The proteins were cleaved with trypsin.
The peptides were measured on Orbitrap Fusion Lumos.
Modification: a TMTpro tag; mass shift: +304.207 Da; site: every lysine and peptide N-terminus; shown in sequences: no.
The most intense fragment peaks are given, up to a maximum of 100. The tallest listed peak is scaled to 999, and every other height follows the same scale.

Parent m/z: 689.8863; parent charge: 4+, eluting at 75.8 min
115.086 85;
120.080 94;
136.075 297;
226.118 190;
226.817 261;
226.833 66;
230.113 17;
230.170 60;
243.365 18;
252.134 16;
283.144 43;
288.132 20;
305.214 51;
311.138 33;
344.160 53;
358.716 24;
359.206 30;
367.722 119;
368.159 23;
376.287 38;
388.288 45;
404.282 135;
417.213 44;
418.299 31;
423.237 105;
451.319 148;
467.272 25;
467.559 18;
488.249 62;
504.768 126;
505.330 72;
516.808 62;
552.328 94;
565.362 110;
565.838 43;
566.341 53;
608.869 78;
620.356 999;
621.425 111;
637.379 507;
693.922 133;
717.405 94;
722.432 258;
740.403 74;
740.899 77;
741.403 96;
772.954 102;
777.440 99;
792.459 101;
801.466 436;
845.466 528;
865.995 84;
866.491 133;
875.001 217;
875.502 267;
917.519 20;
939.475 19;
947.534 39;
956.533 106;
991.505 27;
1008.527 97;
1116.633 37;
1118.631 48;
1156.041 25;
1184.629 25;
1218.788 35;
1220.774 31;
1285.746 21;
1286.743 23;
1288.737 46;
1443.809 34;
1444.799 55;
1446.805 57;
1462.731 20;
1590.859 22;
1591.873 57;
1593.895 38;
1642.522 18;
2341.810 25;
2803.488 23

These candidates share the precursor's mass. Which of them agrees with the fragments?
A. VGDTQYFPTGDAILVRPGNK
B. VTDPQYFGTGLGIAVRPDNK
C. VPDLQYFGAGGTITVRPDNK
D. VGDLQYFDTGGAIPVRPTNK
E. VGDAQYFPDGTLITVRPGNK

B - VTDPQYFGTGLGIAVRPDNK. Matching b and y ions: 6 for A, 20 for B, 6 for C, 3 for D and 3 for E.

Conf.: 99%
Assigned peaks:
| m/z | ion |
|---|---|
| 120.080 | imm(F) |
| 136.075 | imm(Y) |
| 226.118 | int PQ |
| 283.144 | int YF-CO |
| 305.214 | cleaved tag |
| 311.138 | int YF |
| 368.159 | int YFG |
| 376.287 | a1 |
| 404.282 | b1 |
| 451.319 | y1 |
| 467.272 | y5^2 |
| 505.330 | b2 |
| 516.808 | y6^2 |
| 552.328 | y7^2 |
| 565.362 | y2 |
| 608.869 | y8^2 |
| 620.356 | b3 |
| 637.379 | y9^2 |
| 693.922 | y10^2 |
| 717.405 | b4 |
| 722.432 | y11^2 |
| 772.954 | y12^2 |
| 777.440 | y4 |
| 792.459 | y13-H2O^2 |
| 801.466 | y13^2 |
| 845.466 | b5 |
| 865.995 | y14-H2O^2 |
| 866.491 | y14-NH3^2 |
| 875.001 | y14^2 |
| 875.502 | y14^2 13C |
| 947.534 | y15-H2O^2 |
| 956.533 | y15^2 |
| 991.505 | b6-NH3 |
| 1008.527 | b6 |